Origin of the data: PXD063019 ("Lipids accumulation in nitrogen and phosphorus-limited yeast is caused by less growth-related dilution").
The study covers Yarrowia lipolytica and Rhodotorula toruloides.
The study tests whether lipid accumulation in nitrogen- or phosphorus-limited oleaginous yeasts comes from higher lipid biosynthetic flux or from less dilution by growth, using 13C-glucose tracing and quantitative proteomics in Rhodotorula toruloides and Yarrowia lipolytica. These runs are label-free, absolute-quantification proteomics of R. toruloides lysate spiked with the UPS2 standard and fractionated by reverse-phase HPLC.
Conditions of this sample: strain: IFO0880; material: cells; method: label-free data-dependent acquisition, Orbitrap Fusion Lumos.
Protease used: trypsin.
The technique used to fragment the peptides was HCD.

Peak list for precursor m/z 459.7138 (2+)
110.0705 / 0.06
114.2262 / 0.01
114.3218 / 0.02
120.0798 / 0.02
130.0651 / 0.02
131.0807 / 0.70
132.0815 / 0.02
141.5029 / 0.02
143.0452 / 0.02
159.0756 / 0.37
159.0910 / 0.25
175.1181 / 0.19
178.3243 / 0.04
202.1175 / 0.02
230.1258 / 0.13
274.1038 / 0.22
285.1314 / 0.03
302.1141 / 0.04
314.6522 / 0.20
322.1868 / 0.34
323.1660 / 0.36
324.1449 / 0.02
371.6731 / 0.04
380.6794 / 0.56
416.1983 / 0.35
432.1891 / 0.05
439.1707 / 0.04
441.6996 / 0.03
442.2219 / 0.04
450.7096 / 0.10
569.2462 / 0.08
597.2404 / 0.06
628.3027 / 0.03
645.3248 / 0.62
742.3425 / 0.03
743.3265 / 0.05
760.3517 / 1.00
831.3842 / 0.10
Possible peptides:
1. SADWHFR	0.98
PTMs: none
Calculated mass: 917.4144 Da
Error: -1.5 ppm
Matched intensity: 94%
Interpreted peaks:
  110.0705 immonium H
  120.0798 immonium F
  131.0807 a2
  159.0756 b2
  159.0910 immonium W
  175.1181 y1
  274.1038 b3
  302.1141 int DW
  314.6522 y4-NH3++
  322.1868 y2
  323.1660 y4++
  324.1449 int WH
  371.6731 y5-H2O++
  380.6794 y5++
  416.1983 y6++
  439.1707 int DWH
  442.2219 y3-NH3
  450.7096 p-H2O++
  569.2462 a5
  597.2404 b5
  628.3027 y4-NH3
  645.3248 y4
  742.3425 y5-H2O
  743.3265 y5-NH3
  760.3517 y5
  831.3842 y6